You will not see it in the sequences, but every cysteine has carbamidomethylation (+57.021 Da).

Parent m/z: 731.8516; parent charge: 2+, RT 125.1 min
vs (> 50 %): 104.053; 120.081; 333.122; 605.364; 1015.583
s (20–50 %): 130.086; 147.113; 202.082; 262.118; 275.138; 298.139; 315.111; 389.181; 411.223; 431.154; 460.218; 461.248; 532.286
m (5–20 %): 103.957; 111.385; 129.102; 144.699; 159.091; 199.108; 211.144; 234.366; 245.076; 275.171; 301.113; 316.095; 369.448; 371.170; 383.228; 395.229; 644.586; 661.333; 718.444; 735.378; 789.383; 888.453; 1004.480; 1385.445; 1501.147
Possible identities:
1) [Formyl]-VFNADVQEAWQK | 0.85
Mods: formylation on the N-terminus | Elemental formula: C66H95N17O21 | Intensity explained: 34% | Neutral mass: 1461.689 Da
Fragment matches:
| m/z | ion |
|---|---|
| 120.081 | immonium F |
| 129.102 | y1-H2O |
| 130.086 | y1-NH3 |
| 147.113 | y1 |
| 159.091 | immonium W |
| 275.138 | b2 |
| 275.171 | y2 |
| 301.113 | int NAD |
| 371.170 | b3-H2O |
| 389.181 | b3 |
| 460.218 | b4 |
| 461.248 | y3 |
| 532.286 | y4 |
| 661.333 | y5 |
| 789.383 | y6 |
| 888.453 | y7 |

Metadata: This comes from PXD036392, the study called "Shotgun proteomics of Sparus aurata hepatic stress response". Organism: Sparus aurata. Liver proteins extracted in urea/thiourea/CHAPS, cleaned up, SP3 digestion with Trypsin/LysC; 500 ng peptides on nanoLC (50 cm C18 EASY-Spray) coupled to Q Exactive, positive-mode DDA top-10 HCD, label-free. Sample conditions: material: liver; trial: overcrowding; time: 54 days. enzyme=trypsin. MS used: Q Exactive.